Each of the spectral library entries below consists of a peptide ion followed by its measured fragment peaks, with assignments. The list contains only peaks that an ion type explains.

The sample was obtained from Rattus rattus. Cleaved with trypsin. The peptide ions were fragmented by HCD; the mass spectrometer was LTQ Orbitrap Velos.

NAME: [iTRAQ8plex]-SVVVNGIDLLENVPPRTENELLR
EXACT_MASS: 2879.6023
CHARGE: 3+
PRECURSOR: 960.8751
112.087=8.03% "R-NH3 immonium",158.092=15.36% "y1-NH3",172.071=6.58% "internal-NG",175.119=100.00% "y1"
199.181=8.56% "internal-LL-CO",214.118=7.10% "internal-VN",227.176=6.66% "internal-LL",229.116=7.34% "internal-ID"
244.093=8.50% "internal-EN",271.139=7.90% "internal-VNG",285.155=6.56% "internal-NGI",286.138=8.31% "internal-GID"
288.202=7.63% "y2",305.210=7.29% "intact tag",357.180=8.66% "internal-LEN",392.241=59.53% "b1"
400.184=12.92% "internal-NGID",401.287=19.08% "y3",463.317=15.37% "a2",473.299=23.48% "b2-H2O"
491.310=42.67% "b2",562.384=10.06% "a3",590.378=48.74% "b3",604.326=13.63% "y10-NH3 2+"
612.837=18.42% "y10 2+",644.376=16.17% "y5",689.449=17.07% "b4",719.395=11.22% "y12 2+"
860.513=12.05% "b6",874.459=10.47% "y7",896.999=25.35% "y15 2+",1088.628=15.85% "b8"
1110.592=8.95% "y9-NH3",1207.647=29.09% "y10-NH3"
Confidence in the match: very strong, 99%

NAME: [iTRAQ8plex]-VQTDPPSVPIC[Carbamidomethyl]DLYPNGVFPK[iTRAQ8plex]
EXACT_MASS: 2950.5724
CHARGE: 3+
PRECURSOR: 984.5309
133.043=5.24% "C(cam) immonium",136.076=6.18% "Y immonium",183.150=39.89% "internal-PI-CO",211.145=21.79% "internal-PI"
212.103=13.21% "internal-PN",264.135=11.19% "internal-PPS-H2O",269.125=25.83% "internal-PNG",271.141=3.91% "internal-NGV"
274.688=2.92% "y2 2+",276.066=21.98% "internal-C[Carbamidomethyl]D",282.146=4.57% "internal-PPS",305.210=9.17% "intact tag"
368.195=8.23% "internal-PNGV",371.176=14.60% "internal-PIC[Carbamidomethyl]",376.284=6.19% "a1",381.214=6.16% "internal-PPSV"
389.150=15.72% "internal-IC[Carbamidomethyl]D",404.279=37.50% "b1",451.316=23.03% "y1",470.242=4.14% "internal-VPIC[Carbamidomethyl]"
486.203=48.05% "internal-PIC[Carbamidomethyl]D",532.338=18.10% "b2",548.370=60.16% "y2",599.286=4.27% "internal-PIC[Carbamidomethyl]DL"
615.378=4.37% "b3-H2O",633.390=6.23% "b3",695.439=13.28% "y3",730.403=6.60% "b4-H2O"
748.413=100.00% "b4",845.467=4.69% "b5",851.527=3.01% "y5",1011.539=7.65% "b7-H2O"
1029.548=5.27% "b7",1062.621=6.20% "y7",1110.615=3.92% "b8-H2O",1128.620=6.21% "b8"
Confidence in the match: very strong, 99%

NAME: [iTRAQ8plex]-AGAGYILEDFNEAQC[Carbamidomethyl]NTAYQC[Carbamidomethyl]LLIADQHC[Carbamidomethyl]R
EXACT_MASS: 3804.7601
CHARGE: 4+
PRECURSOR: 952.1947
101.071=3.76% "Q immonium",133.043=5.93% "C(cam) immonium",136.075=31.27% "Y immonium",175.118=8.07% "y1"
198.087=4.07% "internal-NT-H2O",200.102=5.80% "internal-AQ",215.139=4.15% "internal-LE-CO",216.098=8.41% "internal-NT"
226.082=7.32% "internal-NE-H2O",227.066=4.57% "internal-ED-H2O",235.107=8.46% "internal-AY",243.134=8.61% "internal-LE"
244.092=13.77% "internal-NE",245.075=4.02% "internal-ED",262.119=7.70% "internal-FN",263.102=4.31% "internal-DF"
275.082=4.91% "internal-C[Carbamidomethyl]N",289.096=5.06% "internal-QC[Carbamidomethyl]",292.128=4.91% "y4-NH3 2+",305.209=4.46% "intact tag"
315.130=5.50% "internal-NEA",335.149=10.01% "y2",358.160=14.15% "internal-LED",376.128=7.67% "internal-C[Carbamidomethyl]NT"
376.246=24.12% "b1",391.161=4.82% "internal-FNE",433.268=11.49% "b2",472.208=12.74% "y3"
476.315=3.83% "a3",504.304=16.03% "b3",561.325=50.59% "b4",583.239=6.23% "y4-NH3"
600.266=41.16% "y4",696.394=27.71% "a5",715.292=18.43% "y5",724.388=100.00% "b5"
786.330=52.25% "y6",809.480=6.71% "a6",837.472=78.47% "b6",899.413=33.57% "y7"
950.557=21.80% "b7",1012.496=21.96% "y8",1079.601=7.78% "b8",1125.584=8.36% "y9"
1194.624=18.04% "b9",1285.613=8.11% "y10",1413.669=4.51% "y11"
Confidence in the match: very strong, 99%

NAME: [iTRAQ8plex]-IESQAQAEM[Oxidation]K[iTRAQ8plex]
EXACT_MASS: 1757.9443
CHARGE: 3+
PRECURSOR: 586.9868
101.071=25.42% "Q immonium",102.055=18.73% "E immonium",305.209=33.94% "intact tag",390.299=13.05% "a1"
418.294=100.00% "b1",451.315=48.66% "y1",519.342=7.81% "a2",534.352=26.07% "y2-CH4SO"
547.336=77.20% "b2",598.349=10.13% "y2",616.358=24.28% "b3-H2O",634.368=21.57% "b3"
663.396=11.78% "y3-CH4SO",734.434=23.56% "a4",744.416=16.86% "b4-H2O",762.427=41.75% "b4"
798.430=5.90% "y4",833.464=16.59% "b5",961.521=6.48% "b6"
Confidence in the match: very strong, 99%